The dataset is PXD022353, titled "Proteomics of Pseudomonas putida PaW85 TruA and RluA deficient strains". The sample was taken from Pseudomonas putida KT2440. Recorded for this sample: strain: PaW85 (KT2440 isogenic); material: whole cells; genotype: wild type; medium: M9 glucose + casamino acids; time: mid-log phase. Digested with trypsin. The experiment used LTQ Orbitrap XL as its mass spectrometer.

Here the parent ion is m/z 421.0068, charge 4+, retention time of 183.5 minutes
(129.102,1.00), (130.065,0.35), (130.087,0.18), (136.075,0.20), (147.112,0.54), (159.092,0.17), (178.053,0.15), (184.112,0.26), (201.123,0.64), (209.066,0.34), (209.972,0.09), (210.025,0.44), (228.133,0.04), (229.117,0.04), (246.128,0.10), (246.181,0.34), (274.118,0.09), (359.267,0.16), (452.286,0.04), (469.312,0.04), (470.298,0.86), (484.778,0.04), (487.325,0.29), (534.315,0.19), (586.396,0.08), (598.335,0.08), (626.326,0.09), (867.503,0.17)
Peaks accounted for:
* 147.112 = y1 +K
* 246.181 = y2 +V
* 359.267 = y3 +I
* 487.325 = y4 +Q
* 586.396 = y5 +V
* 229.117 = b2 +DL
* 470.298 = b4 +KL
* 129.102 = y1-H2O
* 130.087 = y1-NH3
* 469.312 = y4-H2O
* 484.778 = y8-H2O(2+)
* 452.286 = b4-H2O
* 201.123 = a2
* 228.133 = internal-VQ
* 626.326 = internal-PKDWV
* 159.092 = immonium W
Match: DLKLPKDWVVQIVK
Estimated confidence: almost certain
Lower-ranked matches: nothing close
Mods: none; Precursor mass error: +0.4 ppm; Explained intensity: 65%; Species: Pseudomonas putida; Observed mass: 1679.998 Da; Order not shown by the fragments: D1-L2, K3-L4, P5-V9